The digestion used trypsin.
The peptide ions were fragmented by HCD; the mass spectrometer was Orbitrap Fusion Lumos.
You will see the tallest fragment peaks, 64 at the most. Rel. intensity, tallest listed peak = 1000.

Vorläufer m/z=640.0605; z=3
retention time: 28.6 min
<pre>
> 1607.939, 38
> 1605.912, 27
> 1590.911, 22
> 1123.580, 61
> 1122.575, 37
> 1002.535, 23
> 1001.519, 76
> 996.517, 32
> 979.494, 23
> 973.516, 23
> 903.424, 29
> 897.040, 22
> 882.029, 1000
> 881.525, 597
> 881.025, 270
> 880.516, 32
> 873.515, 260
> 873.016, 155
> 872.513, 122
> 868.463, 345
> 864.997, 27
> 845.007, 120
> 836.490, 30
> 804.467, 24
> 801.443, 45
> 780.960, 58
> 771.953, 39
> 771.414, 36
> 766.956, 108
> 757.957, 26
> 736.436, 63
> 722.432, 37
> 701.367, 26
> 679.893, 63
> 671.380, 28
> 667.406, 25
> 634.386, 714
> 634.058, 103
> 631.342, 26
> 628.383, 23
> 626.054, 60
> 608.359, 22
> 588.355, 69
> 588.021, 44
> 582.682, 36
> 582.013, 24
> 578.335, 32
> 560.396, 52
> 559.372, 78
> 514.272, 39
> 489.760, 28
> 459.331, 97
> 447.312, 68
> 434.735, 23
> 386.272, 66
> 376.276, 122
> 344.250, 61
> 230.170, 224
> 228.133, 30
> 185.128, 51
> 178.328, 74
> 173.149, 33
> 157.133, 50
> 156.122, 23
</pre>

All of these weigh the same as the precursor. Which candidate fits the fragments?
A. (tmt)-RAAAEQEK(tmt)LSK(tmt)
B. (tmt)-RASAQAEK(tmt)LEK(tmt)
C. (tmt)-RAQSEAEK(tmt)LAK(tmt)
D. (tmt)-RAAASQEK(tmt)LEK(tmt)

Answer: C
Matched b and y ion counts: 4 for A, 4 for B, 13 for C and 4 for D.

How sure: very high
Explained peaks: cleaved tag at 230.170, y1 at 376.276, b1 at 386.272, y2 at 447.312, y4++ at 459.331, y6++ at 559.372, y3 at 560.396, precursor-H2O+++ at 634.058, precursor-NH3+++ at 634.386, y8++ at 667.406, b8-NH3++ at 671.380, b8++ at 679.893, y9-H2O++ at 722.432, b9++ at 736.436, y10-H2O++ at 757.957, y10++ at 766.956, b10++ at 771.953, b5 at 801.443, b7 at 1001.519